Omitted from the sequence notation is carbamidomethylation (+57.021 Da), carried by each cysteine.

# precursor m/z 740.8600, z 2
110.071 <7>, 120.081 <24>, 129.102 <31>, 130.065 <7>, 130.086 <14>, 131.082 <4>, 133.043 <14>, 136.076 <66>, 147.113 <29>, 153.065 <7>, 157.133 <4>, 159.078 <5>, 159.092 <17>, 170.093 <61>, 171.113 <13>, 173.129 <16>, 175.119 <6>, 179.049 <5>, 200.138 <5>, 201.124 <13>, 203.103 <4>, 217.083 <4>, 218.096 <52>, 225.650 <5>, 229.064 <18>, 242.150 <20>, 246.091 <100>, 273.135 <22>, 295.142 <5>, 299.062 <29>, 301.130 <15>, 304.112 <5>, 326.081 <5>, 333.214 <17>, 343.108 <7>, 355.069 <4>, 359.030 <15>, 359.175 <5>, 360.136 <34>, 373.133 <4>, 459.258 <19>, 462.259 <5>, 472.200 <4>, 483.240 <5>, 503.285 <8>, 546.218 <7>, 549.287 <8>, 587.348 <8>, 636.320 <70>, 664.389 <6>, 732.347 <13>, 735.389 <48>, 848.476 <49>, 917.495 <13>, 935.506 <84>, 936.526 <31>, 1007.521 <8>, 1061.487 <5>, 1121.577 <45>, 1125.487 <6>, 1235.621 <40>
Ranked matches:
#1 NMNWSLVSSESVK	0.99
Modifications: none
Molecular formula: C63H101N17O22S
Monoisotopic mass: 1479.7028 Da
Precursor mass error: +1.8 ppm
Explained intensity: 66%
Bonds covered: 10 of 12
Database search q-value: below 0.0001
Residues whose order the peaks leave open: N1-M2, S11-V12
Fragment annotation:
b2 246.091
y9 935.506
y6 636.320
a2 218.096
y8 848.476
y7 735.389
y10 1121.577
y11 1235.621
b3 360.136
y1-H2O 129.102
y1 147.113
int NW-CO 273.135
y9-H2O^2+ 459.258
b2-NH3 229.064
imm(W) 159.092
y3 333.214
int SL-CO 173.129
int NW 301.130
y1-NH3 130.086
y9-H2O 917.495
int SL 201.124
p-NH3^2+ 732.347
y5 549.287
b4 546.218
b3-NH3 343.108
y4 462.259
int SSE 304.112
int SE 217.083

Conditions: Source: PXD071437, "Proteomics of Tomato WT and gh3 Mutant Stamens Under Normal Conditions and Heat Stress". Organism: Solanum lycopersicum. Sample details: strain: Micro-Tom; material: stamens from 10 mm floral buds. Peptides were produced with trypsin as the protease. Data acquired on Q Exactive.